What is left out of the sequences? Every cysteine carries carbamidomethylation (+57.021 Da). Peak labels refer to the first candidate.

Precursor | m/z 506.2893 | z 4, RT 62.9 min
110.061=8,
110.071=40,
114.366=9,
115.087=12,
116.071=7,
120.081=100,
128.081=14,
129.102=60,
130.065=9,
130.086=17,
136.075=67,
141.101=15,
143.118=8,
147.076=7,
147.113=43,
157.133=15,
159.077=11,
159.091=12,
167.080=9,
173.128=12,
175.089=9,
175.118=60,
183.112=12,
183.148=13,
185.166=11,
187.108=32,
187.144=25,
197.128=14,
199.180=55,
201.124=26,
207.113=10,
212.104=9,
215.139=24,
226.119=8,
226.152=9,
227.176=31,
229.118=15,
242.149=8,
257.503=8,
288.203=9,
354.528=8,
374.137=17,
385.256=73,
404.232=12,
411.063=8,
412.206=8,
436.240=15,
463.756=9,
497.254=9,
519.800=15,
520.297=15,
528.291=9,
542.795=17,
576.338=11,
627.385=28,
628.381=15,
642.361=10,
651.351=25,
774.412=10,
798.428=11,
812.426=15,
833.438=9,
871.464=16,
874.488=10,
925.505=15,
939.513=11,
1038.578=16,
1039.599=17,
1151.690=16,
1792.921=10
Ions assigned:
- y1+, 175.118
- a2+, 199.180
- b2+, 227.176
- y2+, 288.203
- int. PM[+15.9949]E, 374.137
- y3+, 385.256
- y7++, 436.240
- b9++, 519.800
- b9++ M+1, 520.297
- b10++, 576.338
- y5+, 627.385
- y6+, 774.412
- y7+, 871.464
- b8+, 939.513
- b9+, 1038.578
- b10+, 1151.690
Potential peptides:
  LLEVDNRVVLPM[+15.9949]ELPIR (confidence 99%)
Mods: oxidation on M12
Calculated mass: 2021.1343 Da
Precursor error: -3.1 ppm
Matched intensity: 30%
Cleavages seen: 9 of 16
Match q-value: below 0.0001

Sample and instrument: Organisms in this study: Homo sapiens and Mus musculus. Proteins were digested with trypsin. Fragmentation: HCD.